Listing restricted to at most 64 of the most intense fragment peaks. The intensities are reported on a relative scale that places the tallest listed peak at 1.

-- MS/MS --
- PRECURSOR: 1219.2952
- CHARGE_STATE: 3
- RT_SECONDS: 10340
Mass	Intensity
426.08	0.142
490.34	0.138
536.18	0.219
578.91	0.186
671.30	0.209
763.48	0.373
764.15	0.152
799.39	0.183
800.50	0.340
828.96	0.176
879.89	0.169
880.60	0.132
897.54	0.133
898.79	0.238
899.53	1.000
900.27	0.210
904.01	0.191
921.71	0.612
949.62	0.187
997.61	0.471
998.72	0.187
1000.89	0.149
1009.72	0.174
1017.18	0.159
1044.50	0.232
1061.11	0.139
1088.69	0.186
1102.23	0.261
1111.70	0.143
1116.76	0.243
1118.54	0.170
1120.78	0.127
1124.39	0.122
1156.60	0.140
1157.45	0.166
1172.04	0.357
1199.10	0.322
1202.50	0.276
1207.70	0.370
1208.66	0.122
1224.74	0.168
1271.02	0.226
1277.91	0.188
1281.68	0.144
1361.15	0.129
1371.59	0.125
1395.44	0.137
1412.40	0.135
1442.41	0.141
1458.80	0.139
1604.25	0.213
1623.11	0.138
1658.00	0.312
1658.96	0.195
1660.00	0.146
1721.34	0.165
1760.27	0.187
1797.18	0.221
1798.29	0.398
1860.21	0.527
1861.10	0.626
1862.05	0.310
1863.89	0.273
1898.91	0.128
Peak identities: 490.34 (y2 +NK[+229.1629]), 763.48 (y4 +C[+57.0215]L), 997.61 (y6 +YA), 1224.74 (y9 +GGI), 949.62 (y15^2), 1009.72 (b7), 578.91 (b8^2 +F), 1658.00 (b12), 1860.21 (b14 +TT), 921.71 (b14-H2O^2), 1207.70 (b19-H2O^2 or y9-NH3), 998.72 (y6 13C), 1658.96 (b12 13C), 1861.10 (b14 13C)
Matches:
1. [+229.1629]-PVLMEPIFLC[+57.0215]DITTPQEAM[+15.9949]GGIYAC[+57.0215]LNK[+229.1629] (confidence 90%)
Elemental formula: C157[13C]8H265N35[15N]2O47S4
Calculated monoisotopic mass: 3654.8576 Da
Precursor mass error: +1.7 ppm
Intensity explained: 30%
Backbone bonds with an ion: 9 of 27
Order not shown by the fragments: P1-I7, L9-I12, P15-M19, G20-I22, Y23-A24, C25-L26, N27-K28

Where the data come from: Species sampled: Paratrimastix pyriformis. Sample conditions: material: cells; tmt channels: differential centrifugation subcellular fractions (LOPIT). The digestion used trypsin. Which instrument and fragmentation? Orbitrap Fusion and CID. MS2 resolution: low (0.5 m/z tolerance).